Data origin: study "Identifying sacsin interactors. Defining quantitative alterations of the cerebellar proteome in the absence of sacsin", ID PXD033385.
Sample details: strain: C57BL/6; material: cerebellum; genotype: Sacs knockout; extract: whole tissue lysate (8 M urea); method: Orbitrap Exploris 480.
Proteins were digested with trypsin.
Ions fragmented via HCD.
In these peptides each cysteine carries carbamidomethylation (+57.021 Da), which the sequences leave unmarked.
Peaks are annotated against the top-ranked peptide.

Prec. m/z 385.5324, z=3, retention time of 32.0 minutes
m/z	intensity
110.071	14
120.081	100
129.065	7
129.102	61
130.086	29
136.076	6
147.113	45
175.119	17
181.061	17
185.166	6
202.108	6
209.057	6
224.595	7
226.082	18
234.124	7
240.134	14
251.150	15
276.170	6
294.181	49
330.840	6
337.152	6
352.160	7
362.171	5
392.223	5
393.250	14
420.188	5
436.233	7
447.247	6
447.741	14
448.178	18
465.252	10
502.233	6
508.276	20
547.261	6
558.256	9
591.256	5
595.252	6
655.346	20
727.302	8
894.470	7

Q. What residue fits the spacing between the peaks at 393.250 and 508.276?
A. It works out to 115.026, which fits aspartate (D) (residue mass 115.027).

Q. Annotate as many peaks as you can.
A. [(147.113, "y1"), (294.181, "y2"), (393.250, "y3"), (508.276, "y4"), (655.346, "y5"), (392.223, "y6^2+"), (129.102, "y1-H2O"), (130.086, "y1-NH3"), (276.170, "y2-H2O"), (894.470, "y7-NH3"), (447.247, "y7-H2O^2+"), (447.741, "y7-NH3^2+"), (226.082, "b2-H2O"), (362.171, "internal FDV"), (120.081, "immonium F")]

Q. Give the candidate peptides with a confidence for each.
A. ENQKFDVFK
Confidence in the match: 0.99

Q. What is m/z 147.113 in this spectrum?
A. m/z 147.113 is assigned as y1, that is, the last residue (K), charge 1+.

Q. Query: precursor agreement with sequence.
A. Referenced to the computed m/z of 385.5329, the error is -1.2 ppm.

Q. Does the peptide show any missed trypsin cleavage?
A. The count is 1, after K4.

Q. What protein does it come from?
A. Cystatin-B (Cstb, Q62426, Mus musculus), residues 31 to 39.